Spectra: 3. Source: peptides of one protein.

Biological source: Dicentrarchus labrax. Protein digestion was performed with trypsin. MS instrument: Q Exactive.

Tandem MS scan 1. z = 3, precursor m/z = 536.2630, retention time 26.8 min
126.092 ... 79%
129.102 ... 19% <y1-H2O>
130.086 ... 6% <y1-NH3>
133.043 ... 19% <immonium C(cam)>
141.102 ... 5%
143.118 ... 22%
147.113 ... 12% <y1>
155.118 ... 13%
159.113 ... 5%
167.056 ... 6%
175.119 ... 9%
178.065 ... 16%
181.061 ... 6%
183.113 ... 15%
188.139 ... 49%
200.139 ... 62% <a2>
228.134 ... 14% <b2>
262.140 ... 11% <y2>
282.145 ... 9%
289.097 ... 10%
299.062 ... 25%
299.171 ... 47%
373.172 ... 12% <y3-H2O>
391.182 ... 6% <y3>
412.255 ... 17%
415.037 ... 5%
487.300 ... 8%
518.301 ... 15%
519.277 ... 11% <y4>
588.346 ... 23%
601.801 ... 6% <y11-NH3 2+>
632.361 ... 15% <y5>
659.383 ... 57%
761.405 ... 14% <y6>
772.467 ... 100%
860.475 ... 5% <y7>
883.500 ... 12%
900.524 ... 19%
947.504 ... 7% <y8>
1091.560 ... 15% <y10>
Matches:
  NLC[+57.0215]QGSSVELKEDK [0.99]

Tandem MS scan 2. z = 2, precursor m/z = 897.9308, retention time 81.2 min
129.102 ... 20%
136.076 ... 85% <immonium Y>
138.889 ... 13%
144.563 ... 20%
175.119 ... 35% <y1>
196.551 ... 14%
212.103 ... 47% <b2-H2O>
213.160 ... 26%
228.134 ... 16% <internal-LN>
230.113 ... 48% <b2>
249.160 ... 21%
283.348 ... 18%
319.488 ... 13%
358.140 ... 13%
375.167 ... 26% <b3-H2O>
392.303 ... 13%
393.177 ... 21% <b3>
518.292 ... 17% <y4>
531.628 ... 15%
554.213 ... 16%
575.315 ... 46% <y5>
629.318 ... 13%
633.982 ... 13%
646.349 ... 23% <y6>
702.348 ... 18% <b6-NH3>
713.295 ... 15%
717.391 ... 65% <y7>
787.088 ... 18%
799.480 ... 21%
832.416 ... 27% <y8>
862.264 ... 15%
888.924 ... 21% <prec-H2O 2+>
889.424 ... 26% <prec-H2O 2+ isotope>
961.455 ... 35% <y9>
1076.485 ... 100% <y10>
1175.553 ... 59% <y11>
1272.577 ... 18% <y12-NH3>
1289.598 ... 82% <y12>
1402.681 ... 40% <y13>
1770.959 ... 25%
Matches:
  QTYLNVDEDAAGTLER [0.99]

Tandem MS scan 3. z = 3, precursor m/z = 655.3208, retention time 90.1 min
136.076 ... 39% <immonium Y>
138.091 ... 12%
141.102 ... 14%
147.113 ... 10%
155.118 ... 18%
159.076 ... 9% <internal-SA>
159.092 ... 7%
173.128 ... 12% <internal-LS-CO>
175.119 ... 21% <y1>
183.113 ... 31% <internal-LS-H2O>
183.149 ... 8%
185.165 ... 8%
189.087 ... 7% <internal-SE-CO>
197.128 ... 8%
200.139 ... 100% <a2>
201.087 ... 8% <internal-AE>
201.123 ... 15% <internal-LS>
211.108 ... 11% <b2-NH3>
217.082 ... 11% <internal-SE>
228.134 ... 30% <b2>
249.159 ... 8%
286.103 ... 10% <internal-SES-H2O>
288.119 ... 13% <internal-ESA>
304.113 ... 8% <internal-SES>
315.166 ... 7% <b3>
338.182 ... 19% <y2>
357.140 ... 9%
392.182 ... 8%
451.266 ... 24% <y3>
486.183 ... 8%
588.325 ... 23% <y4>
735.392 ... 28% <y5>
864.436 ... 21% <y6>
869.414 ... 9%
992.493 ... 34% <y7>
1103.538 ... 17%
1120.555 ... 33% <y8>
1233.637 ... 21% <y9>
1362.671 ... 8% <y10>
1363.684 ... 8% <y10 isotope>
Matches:
  NLSESAELQQEFHLYR [0.99]

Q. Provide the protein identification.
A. Cullin-9 (LOC127361208, A0A8P4KH06).